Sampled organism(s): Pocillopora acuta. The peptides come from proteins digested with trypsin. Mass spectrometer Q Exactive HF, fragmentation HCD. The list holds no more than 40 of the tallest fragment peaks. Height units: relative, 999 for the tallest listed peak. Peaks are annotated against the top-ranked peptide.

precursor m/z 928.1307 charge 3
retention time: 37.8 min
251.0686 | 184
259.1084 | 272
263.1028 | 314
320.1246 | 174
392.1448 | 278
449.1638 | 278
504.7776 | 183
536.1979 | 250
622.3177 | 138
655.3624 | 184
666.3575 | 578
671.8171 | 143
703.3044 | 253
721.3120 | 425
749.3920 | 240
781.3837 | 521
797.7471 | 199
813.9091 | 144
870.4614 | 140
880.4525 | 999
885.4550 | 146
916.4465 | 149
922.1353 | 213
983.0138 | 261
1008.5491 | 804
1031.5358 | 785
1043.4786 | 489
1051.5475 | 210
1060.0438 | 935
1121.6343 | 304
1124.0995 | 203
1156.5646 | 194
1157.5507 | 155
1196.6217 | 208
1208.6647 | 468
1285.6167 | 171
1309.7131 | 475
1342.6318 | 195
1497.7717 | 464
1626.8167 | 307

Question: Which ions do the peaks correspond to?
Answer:
259.1084 → b2-H2O
263.1028 → internal-FD
320.1246 → internal-FDG
392.1448 → b3
449.1638 → b4
504.7776 → y8++
536.1979 → b5
622.3177 → internal-PPQIEG
655.3624 → y11++
666.3575 → y5
671.8171 → b13++
703.3044 → b7-H2O
721.3120 → b7
749.3920 → y13++
781.3837 → y6
797.7471 → y22+++
813.9091 → y14++
870.4614 → y15++
880.4525 → y7
922.1353 → precursor-H2O+++
983.0138 → y17++
1008.5491 → y8
1031.5358 → y18++
1043.4786 → b10
1060.0438 → y19++
1121.6343 → y9
1124.0995 → y20++
1156.5646 → b11
1208.6647 → y10
1285.6167 → b12
1309.7131 → y11
1342.6318 → b13
1497.7717 → y13
1626.8167 → y14

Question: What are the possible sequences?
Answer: (+42.01)-SFDGSKGPPQIEGMTSLKVDNLTYR
Confidence: 99%
Other possibilities: none found